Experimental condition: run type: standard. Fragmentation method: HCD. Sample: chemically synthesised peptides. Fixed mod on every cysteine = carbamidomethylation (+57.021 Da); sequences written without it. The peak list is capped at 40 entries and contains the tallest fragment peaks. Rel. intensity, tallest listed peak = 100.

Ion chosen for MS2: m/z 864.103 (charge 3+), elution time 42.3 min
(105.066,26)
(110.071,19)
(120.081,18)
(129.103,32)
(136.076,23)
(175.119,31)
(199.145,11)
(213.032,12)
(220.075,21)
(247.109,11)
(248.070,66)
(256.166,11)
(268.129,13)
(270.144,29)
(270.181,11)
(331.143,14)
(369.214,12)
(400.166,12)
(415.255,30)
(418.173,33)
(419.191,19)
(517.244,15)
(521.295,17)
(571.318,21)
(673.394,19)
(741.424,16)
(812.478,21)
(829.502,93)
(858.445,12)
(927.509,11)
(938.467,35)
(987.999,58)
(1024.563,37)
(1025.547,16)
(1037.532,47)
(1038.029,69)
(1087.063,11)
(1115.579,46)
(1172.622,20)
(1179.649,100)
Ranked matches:
* SCLGVVVCTQACTLPDGSRLQLR: 0.90
Backbone bonds with an ion: 10 of 22 | Neutral mass: 2589.287 Da | Residues the ladder does not order: S1-C2, T9-L14, P15-D16, G17-L22
Assigned peaks:
y1 175.119
y7 829.502
y7++ 415.255
y9++ 521.295
y15++ 858.445
y16++ 938.467
y17++ 987.999
y18++ 1037.532
y19++ 1087.063
y20++ 1115.579
b2 248.070
b4 418.173
b5 517.244
y7-NH3 812.478
y8-NH3 927.509
y9-NH3 1024.563
b4-H2O 400.166
a2 220.075
int VV 199.145
int GVV 256.166
int LGV 270.181
int CLG 331.143
y18++ M+1 1038.029